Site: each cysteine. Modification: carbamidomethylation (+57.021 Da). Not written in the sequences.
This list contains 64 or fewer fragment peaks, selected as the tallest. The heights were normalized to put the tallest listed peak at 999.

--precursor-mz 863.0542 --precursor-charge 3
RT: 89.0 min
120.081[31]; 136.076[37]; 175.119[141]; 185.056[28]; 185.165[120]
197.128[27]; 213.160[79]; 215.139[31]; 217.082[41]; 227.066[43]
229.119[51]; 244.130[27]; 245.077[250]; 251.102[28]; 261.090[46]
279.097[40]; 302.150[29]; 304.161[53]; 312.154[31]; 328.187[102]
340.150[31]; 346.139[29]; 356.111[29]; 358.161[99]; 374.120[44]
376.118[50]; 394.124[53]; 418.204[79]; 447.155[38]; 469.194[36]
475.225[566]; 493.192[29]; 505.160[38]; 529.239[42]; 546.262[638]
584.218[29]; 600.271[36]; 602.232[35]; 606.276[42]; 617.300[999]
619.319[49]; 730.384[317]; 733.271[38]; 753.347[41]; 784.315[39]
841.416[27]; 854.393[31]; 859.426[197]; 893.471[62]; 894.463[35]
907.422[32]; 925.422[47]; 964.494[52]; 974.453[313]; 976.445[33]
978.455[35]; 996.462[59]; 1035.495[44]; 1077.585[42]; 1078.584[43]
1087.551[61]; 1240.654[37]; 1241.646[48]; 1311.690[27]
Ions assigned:
| m/z | ion |
|---|---|
| 175.119 | y1 |
| 304.161 | y2 |
| 418.204 | y3 |
| 475.225 | y4 |
| 546.262 | y5 |
| 617.300 | y6 |
| 730.384 | y7 |
| 859.426 | y8 |
| 974.453 | y9 |
| 213.160 | b2 |
| 328.187 | b3 |
| 606.276 | b5 |
| 753.347 | b6 |
| 854.393 | b7 |
| 925.422 | b8 |
| 996.462 | b9 |
| 529.239 | y5-NH3 |
| 600.271 | y6-NH3 |
| 841.416 | y8-H2O |
| 907.422 | b8-H2O |
| 978.455 | b9-H2O |
| 185.165 | a2 |
| 217.082 | int(ED-CO) |
| 227.066 | int(ED-H2O) |
| 229.119 | int(LD) |
| 244.130 | int(TAA) |
| 245.077 | int(ED) |
| 251.102 | int(DY-CO) |
| 261.090 | int(ME) |
| 279.097 | int(DY) |
| 340.150 | int(DEL-H2O) |
| 356.111 | int(EDE-H2O) |
| 358.161 | int(DEL) |
| 374.120 | int(EDE) |
| 376.118 | int(MED) |
| 394.124 | int(DYD) |
| 447.155 | int(AMED) |
| 493.192 | int(VDYD) |
| 505.160 | int(MEDE) |
| 120.081 | imm F |
| 136.076 | imm Y |
Peptide call: LVDYDFTAAMEDELDEIAAGNER (near certain, 99%)
Mods: none
Theoretical neutral mass: 2586.1432 Da
Cleavages seen: 16 of 22
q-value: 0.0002
From protein: DNA topoisomerase 1 (topA, P9WG49)
Protein's organism: Mycobacterium tuberculosis
Precursor neutral mass: 2586.141 Da
Order taken from the database: L1-V2, Y4-D5, M10-L14

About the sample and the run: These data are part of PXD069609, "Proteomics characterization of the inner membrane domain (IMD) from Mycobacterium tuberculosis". The sample is from Mycobacterium tuberculosis TBR27. Experimental condition: material: inner membrane domain fraction; medium: Middlebrook 7H9 with OADC. Proteolytic enzyme: trypsin. Tandem mass spectra were obtained on Q Exactive.